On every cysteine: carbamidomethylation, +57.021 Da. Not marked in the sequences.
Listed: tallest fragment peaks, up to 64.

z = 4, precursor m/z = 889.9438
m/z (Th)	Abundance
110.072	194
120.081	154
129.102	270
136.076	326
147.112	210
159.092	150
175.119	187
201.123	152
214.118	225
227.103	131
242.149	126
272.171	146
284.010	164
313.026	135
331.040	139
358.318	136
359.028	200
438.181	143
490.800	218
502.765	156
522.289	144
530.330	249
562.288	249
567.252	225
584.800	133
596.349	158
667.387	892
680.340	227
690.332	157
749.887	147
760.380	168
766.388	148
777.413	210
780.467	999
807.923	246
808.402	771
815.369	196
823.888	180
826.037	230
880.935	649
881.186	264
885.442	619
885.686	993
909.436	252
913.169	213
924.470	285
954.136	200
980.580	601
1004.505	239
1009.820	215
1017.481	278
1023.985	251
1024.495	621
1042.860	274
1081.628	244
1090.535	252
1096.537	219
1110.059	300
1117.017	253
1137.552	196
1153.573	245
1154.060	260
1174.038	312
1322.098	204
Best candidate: DSVQHLQTLTQSGADQHEAWNQ[Deamidated]TTVIHLQAAK 50% / DSVQHLQTLTQSGADQHEAWN[Deamidated]QTTVIHLQAAK 35% / DSVQHLQTLTQSGADQHEAWNQTTVIHLQAAK selected as M+1 10%
Protein: Peroxisomal acyl-coenzyme A oxidase 2 (ACOX2, Q99424); Location: 513-544; Protein's organism: Homo sapiens; Measured neutral mass: 3555.746 Da
Matched peaks, assuming the first:
- y1, 147.112
- y5, 530.330
- y6, 667.387
- y7, 780.467
- y9, 980.580
- y9++, 490.800
- y10, 1081.628
- y16++, 924.470
- y20++, 1110.059
- y21++, 1153.573
- b5, 567.252
- b6, 680.340
- b7, 808.402
- b8, 909.436
- b10++, 562.288
- b19++, 1023.985
- b20++, 1117.017
- b21++, 1174.038
- b22+++, 826.037
- b27+++, 1009.820
- b31+++, 1137.552
- y1-H2O, 129.102
- y2-NH3, 201.123
- b9-H2O, 1004.505
- b9-H2O++, 502.765
- parent-H2O++++, 885.442
- parent-NH3++++, 885.686
- LQ internal, 242.149
- imm H, 110.072
- imm W, 159.092

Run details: The sample analysed here came from Homo sapiens. Enzyme used for proteolysis: trypsin. Fragmentation = HCD.